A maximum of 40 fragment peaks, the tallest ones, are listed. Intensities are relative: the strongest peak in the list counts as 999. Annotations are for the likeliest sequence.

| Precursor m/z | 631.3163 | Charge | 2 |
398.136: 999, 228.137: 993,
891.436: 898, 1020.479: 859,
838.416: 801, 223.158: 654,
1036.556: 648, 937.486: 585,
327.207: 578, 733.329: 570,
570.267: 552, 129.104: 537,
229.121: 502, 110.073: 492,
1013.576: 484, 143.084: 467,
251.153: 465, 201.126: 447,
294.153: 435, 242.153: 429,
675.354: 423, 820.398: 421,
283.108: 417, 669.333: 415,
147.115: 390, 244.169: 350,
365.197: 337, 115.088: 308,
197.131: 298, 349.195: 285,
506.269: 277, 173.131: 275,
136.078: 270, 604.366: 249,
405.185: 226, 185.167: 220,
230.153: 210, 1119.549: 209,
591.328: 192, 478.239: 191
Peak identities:
| m/z | ion |
|---|---|
| 147.12 | y1 +K |
| 349.20 | y3 +AM |
| 478.24 | y4 +E |
| 591.33 | y5 +I |
| 820.40 | y7 +ND |
| 891.44 | y8 +A |
| 1020.48 | y9 +E |
| 1119.55 | y10 +V |
| 143.08 | b2 +AA |
| 242.15 | b3 +V |
| 129.10 | y1-18 |
| 115.09 | a2 |
Match: AAVEANDIEAMK
Confidence: 0.50
Other contenders: AAVEANDLEAMK (confidence 0.50)
Precursor neutral mass: 1260.618 Da

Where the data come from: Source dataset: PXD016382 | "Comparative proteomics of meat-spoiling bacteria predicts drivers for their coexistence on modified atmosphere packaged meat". Sample details: material: bacterial cells; medium: meat simulation medium; time: exponential growth phase. Digestion: trypsin. The measurements used Q Exactive HF-X as the mass spectrometer and HCD for fragmentation.